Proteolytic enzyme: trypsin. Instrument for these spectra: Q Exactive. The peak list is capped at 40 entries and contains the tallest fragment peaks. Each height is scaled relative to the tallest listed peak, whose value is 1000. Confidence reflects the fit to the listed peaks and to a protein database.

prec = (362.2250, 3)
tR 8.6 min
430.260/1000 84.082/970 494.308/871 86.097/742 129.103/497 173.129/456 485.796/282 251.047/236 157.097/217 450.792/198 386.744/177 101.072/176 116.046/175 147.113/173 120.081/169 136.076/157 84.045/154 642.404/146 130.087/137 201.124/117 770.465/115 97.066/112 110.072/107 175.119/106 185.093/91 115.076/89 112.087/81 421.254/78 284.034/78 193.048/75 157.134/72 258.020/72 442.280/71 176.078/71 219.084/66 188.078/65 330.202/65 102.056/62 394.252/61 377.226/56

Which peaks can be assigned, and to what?
84.045 -> immonium Q-NH3, 84.082 -> immonium K-NH3, 86.097 -> immonium L/I, 101.072 -> immonium Q, 112.087 -> immonium R-NH3, 129.103 -> y1-H2O, 130.087 -> y1-NH3, 147.113 -> y1, 157.097 -> a2, 185.093 -> b2, 394.252 -> y6++, 450.792 -> y7++, 485.796 -> y8-NH3++, 494.308 -> y8++, 642.404 -> y5-NH3, 770.465 -> y6-NH3

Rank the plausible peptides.
PSLQSLRRK, almost certain

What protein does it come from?
ATP synthase gamma chain (atpG, A0A0K2G6Y5), residues 2 to 10.